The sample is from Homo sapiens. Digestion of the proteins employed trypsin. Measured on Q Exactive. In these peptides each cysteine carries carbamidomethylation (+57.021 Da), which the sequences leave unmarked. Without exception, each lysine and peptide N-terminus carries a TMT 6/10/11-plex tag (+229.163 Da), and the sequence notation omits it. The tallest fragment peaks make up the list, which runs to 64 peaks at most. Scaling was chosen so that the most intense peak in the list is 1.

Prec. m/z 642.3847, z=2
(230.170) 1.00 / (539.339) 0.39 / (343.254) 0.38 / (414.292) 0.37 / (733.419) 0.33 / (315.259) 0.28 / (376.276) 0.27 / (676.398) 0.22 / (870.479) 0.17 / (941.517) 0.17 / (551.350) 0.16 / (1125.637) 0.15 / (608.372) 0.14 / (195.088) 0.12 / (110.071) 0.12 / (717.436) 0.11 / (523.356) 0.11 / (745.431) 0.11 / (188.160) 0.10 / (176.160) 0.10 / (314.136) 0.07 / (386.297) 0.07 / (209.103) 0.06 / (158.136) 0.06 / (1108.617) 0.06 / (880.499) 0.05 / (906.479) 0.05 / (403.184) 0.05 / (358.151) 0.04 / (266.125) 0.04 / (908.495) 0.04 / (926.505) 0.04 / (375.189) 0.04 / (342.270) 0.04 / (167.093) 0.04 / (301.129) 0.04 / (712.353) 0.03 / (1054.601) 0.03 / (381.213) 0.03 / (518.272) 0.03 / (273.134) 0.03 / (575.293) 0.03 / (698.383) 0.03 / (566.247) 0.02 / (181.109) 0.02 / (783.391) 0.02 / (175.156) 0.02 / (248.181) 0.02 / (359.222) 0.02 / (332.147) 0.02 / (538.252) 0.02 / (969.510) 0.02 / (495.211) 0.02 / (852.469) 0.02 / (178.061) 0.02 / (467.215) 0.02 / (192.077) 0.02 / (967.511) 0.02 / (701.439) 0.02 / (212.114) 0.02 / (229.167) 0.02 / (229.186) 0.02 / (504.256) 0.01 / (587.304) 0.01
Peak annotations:
* 376.276 = y1 +K
* 539.339 = y2 +Y
* 676.398 = y3 +H
* 733.419 = y4 +G
* 870.479 = y5 +H
* 941.517 = y6 +A
* 343.254 = b1 +I
* 414.292 = b2 +A
* 551.350 = b3 +H
* 608.372 = b4 +G
* 745.431 = b5 +H
* 908.495 = b6 +Y
* 315.259 = a1
* 386.297 = a2
* 523.356 = a3
* 717.436 = a5
* 880.499 = a6
* 167.093 = internal HG-28
* 181.109 = internal AH-28
* 195.088 = internal HG
* 209.103 = internal AH
* 266.125 = internal AHG
* 273.134 = internal HY-28
* 301.129 = internal HY
* 332.147 = internal HGH
* 358.151 = internal GHY
* 403.184 = internal AHGH
* 495.211 = internal HGHY
* 110.071 = immonium H
* 230.170 = cleaved tag
Top candidate: IAHGHYK (confidence 0.99)
Elemental formula: C54[13C]8H96N14[15N]2O13
Share of listed intensity explained: 81%
Backbone bonds with an ion: 6 of 6
From protein: C4b-binding protein alpha chain (C4BPA, P04003)